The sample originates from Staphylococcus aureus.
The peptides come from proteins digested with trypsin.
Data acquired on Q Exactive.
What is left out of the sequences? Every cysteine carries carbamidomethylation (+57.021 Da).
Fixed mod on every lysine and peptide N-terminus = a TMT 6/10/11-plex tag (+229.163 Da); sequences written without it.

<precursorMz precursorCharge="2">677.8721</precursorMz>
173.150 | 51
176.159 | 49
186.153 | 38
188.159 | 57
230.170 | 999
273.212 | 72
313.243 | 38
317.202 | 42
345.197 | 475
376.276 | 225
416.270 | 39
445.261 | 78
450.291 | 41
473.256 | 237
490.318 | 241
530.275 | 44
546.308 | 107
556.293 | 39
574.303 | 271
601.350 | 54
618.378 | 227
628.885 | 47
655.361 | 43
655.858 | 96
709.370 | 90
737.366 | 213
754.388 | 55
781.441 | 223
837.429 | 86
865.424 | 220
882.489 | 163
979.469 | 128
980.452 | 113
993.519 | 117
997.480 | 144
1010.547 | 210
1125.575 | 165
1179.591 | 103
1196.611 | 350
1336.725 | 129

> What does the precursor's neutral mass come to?
Using (m/z − 1.00728) × 2, the mass is 1353.730 Da.

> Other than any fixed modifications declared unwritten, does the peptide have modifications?
No, there is none to report.

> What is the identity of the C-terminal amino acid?
K = lysine.

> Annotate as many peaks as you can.
230.170: intact tag | 317.202: a1 | 345.197: b1 | 376.276: y1 | 445.261: a2 | 473.256: b2 | 490.318: y2 | 546.308: a3 | 556.293: b3-H2O | 574.303: b3 | 601.350: y3-NH3 | 618.378: y3 | 709.370: a4 | 737.366: b4 | 781.441: y4 | 837.429: a5 | 865.424: b5 | 882.489: y5 | 979.469: b6 | 993.519: y6-NH3 | 1010.547: y6

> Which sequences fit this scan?
- DQTYQNK (very high, 99%)

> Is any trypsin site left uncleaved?
No site was missed.

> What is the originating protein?
GTP pyrophosphokinase (relA, P0A0F0), residues 363 to 369 (not unique: other genes encoding it, 10).

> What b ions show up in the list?
b1, b2, b3, b4, b5 and b6.

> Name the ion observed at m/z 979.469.
For m/z 979.469, the assignment is b6: the first 6 residues (DQTYQN), charge 1+.